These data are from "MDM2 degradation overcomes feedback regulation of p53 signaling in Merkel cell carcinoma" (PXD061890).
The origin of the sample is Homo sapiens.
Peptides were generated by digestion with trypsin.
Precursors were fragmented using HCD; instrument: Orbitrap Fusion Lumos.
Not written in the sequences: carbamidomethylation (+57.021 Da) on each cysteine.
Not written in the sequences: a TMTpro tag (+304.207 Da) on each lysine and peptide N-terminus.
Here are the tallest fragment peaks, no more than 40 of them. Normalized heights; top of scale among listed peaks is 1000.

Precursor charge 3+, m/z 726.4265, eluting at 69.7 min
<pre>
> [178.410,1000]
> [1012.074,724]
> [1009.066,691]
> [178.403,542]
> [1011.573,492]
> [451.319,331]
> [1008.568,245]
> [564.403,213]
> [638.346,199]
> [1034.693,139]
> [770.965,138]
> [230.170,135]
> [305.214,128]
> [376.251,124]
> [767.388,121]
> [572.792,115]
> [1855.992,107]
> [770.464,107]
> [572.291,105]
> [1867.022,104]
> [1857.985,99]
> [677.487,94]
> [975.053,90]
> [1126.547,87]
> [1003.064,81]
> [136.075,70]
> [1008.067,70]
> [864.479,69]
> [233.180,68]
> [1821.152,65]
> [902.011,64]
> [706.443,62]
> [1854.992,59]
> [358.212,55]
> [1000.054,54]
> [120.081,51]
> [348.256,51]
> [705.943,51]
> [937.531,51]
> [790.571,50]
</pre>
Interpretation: AFDEYGRPFLIIK - very high
Mods: only the fixed ones; Monoisotopic mass: 2176.2542 Da; Matched intensity: 32%; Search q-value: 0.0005; Neutral mass: 2176.258 Da; Cleavage: one end was not made by the enzyme
Peak labels: imm(F) at 120.081 | imm(Y) at 136.075 | tag ion at 305.214 | a1 at 348.256 | PFL internal at 358.212 | b1 at 376.251 | y1 at 451.319 | y2 at 564.403 | b7++ at 572.291 | b7++ 13C at 572.792 | b3 at 638.346 | y3 at 677.487 | y9++ at 705.943 | y9++ 13C at 706.443 | b4 at 767.388 | y10++ at 770.464 | y10++ 13C at 770.965 | y4 at 790.571 | y6 at 1034.693 | b7-NH3 at 1126.547